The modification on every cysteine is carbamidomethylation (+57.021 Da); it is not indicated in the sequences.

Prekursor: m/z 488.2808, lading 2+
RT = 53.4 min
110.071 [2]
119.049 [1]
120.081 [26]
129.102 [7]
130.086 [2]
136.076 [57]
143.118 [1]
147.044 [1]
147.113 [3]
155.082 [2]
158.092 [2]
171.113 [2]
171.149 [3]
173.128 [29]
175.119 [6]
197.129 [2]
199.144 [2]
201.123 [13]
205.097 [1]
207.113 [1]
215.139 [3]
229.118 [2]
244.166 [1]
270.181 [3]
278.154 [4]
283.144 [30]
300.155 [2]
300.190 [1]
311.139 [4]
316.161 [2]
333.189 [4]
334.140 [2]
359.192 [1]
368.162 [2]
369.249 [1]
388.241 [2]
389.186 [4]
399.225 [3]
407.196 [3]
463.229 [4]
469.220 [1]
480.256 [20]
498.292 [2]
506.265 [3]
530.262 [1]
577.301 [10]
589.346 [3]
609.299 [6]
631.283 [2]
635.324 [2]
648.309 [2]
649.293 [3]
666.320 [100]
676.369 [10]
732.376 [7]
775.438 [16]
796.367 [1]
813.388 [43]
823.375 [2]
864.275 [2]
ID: TVVVAVEMK
P(correct): 0.99
Molecular formula: C43H78N10O13S
Mass error: -0.0 ppm
Share of listed intensity explained: 24%
Cleavages seen: 7 of 8
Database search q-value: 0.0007
Fragment annotation:
y1 147.113
y2 278.154
y3 407.196
y4 506.265
y5 577.301
y6 676.369
y7 775.438
b2 201.123
b3 300.190
y1-H2O 129.102
y1-NH3 130.086
y3-H2O 389.186
a2 173.128
int VVA 270.181
int AVE 300.155
int VVVA 369.249
int VAVE 399.225

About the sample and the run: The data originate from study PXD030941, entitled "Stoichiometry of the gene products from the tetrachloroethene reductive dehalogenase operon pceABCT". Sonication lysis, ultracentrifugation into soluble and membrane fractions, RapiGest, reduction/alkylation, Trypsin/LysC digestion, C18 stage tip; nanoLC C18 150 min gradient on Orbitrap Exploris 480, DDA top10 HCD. Proteolytic enzyme: trypsin. The experiment used Orbitrap Exploris 480 as its mass spectrometer.